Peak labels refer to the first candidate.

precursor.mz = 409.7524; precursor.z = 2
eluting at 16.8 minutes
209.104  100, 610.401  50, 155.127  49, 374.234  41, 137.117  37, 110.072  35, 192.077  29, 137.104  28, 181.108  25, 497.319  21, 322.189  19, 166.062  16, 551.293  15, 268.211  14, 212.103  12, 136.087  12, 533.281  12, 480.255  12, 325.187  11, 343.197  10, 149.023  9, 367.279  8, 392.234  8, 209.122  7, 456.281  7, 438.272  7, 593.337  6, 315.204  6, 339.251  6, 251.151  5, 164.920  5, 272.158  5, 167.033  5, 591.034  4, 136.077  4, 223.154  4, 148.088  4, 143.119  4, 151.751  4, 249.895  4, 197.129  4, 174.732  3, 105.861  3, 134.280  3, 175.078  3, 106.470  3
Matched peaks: immonium H at 110.072 | y1-H2O at 137.117 | y1 at 155.127 | a2 at 181.108 | b2 at 209.104 | int(HL-CO) at 223.154 | int(HL) at 251.151 | y2 at 268.211 | b3 at 322.189 | y3 at 339.251 | int(LGTA) at 343.197 | y7^2+ at 374.234 | b5 at 480.255 | y5 at 497.319 | b6-H2O at 533.281 | b6 at 551.293 | y6 at 610.401
Interpretation: AHLGTALK(+8) - 99%
PTMs: a heavy SILAC label on K8
Elemental formula: C30[13C]6H63N9[15N]2O10
Monoisotopic mass: 817.4901 Da
Error: +0.1 ppm
Explained intensity: 67%
Bond coverage: 6 of 7
Source protein: Small ribosomal subunit protein uS12 (RPS23, P62266)
Position in protein: 30-37
Organism: Homo sapiens
Neutral mass: 817.490 Da
Residues the ladder does not order: G4-T5

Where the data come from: Sample from Homo sapiens. Sample details: strain: SNU-1; material: cells; health: stomach cancer; fraction: fraction 7. The protein sample was treated with trypsin for digestion. Spectra were acquired by HCD fragmentation; the instrument was Q Exactive.